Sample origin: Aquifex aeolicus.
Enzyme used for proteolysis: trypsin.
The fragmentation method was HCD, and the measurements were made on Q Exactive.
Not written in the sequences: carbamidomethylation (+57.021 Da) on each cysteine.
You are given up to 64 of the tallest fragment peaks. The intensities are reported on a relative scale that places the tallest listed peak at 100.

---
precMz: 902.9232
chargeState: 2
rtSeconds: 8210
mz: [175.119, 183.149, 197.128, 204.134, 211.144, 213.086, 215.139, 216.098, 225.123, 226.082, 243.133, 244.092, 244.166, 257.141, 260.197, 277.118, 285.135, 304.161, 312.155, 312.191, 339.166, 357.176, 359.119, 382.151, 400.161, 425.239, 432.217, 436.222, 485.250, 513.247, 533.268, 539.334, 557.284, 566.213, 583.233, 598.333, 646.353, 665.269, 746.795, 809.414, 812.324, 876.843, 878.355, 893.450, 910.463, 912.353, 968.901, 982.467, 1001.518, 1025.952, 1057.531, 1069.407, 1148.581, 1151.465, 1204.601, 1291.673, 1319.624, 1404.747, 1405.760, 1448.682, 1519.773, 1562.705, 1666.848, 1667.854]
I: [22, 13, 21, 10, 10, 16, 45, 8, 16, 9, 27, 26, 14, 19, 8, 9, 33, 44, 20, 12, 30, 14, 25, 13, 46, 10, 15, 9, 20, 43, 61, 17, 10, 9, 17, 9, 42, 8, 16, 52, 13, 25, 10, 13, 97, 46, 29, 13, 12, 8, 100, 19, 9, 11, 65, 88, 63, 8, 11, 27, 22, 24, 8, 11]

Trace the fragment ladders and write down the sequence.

Precursor at m/z 902.9232 and 2+, hence neutral mass 1803.832 Da.

Reading from the C-terminal end, the y series starts at water plus a proton (19.018):
y1 175.119: +156.101 = R
y2 304.161: +129.042 = E
y3 432.217: +128.056 = Q
y4 533.268: +101.051 = T
y5 646.353: +113.085 = L/I
y6 809.414: +163.061 = Y
y7 910.463: +101.049 = T
y8 1057.531: +147.068 = F
y9 1204.601: +147.070 = F
y10 1319.624: +115.023 = D
y11 1448.682: +129.058 = E
y12 1562.705: +114.023 = N
Beyond the last y ion, up to the whole peptide (MH+): 242.13 = a gap that fits E + L/I, or K + N (order open)

b series, read from the N-terminus, starting from a proton (1.007):
b2 243.133: +242.126 = a gap that fits E + L/I, or K + N (order open)
b3 357.176: +114.043 = N

That gives <242.126>NEDFFTYLTQER; these steps do not settle the rest. Any L could be I.

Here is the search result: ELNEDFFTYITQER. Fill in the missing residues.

242.126 Da is EL, whose residues add up to 242.127.
Total: 1803.832 Da calculated, 1803.832 Da from the precursor.

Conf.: high, 99%
Ion assignments:
175.12,y1
215.14,a2
216.10,internal NE-CO
225.12,b2-H2O
226.08,internal NE-H2O
243.13,b2
244.09,internal NE
304.16,y2
339.17,b3-H2O
357.18,b3
359.12,internal NED
432.22,y3
533.27,y4
583.23,b5-H2O
646.35,y5
809.41,y6
878.36,b7-NH3
910.46,y7
1057.53,y8
1204.60,y9
1319.62,y10
1448.68,y11
1562.71,y12